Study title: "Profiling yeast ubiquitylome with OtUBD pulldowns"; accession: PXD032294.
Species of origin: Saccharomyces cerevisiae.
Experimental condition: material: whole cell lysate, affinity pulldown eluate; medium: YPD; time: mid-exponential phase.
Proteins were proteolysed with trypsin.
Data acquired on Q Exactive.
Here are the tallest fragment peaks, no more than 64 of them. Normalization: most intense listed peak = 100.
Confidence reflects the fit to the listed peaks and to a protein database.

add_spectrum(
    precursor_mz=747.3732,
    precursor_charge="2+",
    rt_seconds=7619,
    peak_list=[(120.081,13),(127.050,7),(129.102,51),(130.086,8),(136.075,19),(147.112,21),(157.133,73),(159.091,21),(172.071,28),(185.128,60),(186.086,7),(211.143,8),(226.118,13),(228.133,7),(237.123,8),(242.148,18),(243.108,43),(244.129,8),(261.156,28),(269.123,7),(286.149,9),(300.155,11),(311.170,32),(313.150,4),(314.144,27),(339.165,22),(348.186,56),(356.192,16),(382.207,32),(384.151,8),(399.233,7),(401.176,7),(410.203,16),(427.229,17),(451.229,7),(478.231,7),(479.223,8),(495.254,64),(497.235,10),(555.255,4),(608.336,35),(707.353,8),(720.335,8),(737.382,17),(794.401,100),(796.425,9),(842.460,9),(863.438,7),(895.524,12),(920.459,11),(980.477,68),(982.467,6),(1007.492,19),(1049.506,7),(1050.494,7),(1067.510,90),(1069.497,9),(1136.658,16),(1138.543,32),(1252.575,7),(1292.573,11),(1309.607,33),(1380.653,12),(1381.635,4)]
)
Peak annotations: y1 +K at 147.112 | y2 +N at 261.156 | y3 +S at 348.186 | y4 +F at 495.254 | y5 +L at 608.336 | y6 +E at 737.382 | y7 +G at 794.401 | y8 +W at 980.477 | y9 +S at 1067.510 | y10 +A at 1138.543 | y11 +N at 1252.575 | y12 +G at 1309.607 | y13 +A at 1380.653 | b2 +LA at 185.128 | b3 +G at 242.148 | b4 +N at 356.192 | b5 +A at 427.229 | y1-H2O at 129.102 | y1-NH3 at 130.086 | y2-NH3 at 244.129 | y4-NH3 at 478.231 | y9-H2O at 1049.506 | y9-NH3 at 1050.494 | y12-NH3 at 1292.573 | b4-NH3 at 339.165 | b5-NH3 at 410.203 | b6-NH3 at 497.235 | b10-NH3 at 982.467 | a2 at 157.133 | a5 at 399.233 | internal-GN at 172.071 | internal-NA at 186.086 | internal-AGN at 243.108 | internal-GEL at 300.155 | internal-AGNA at 314.144 | imm F at 120.081 | imm W at 159.091
First choice: LAGNASWGELFSNK
Probability correct: 0.99
Other contenders: nothing close
Mods: none
Calculated mass: 1492.7310 Da
From protein: High-affinity glucose transporter HXT2 (HXT2, P23585)
Location: 296-309
Order not fixed by the main ion series: none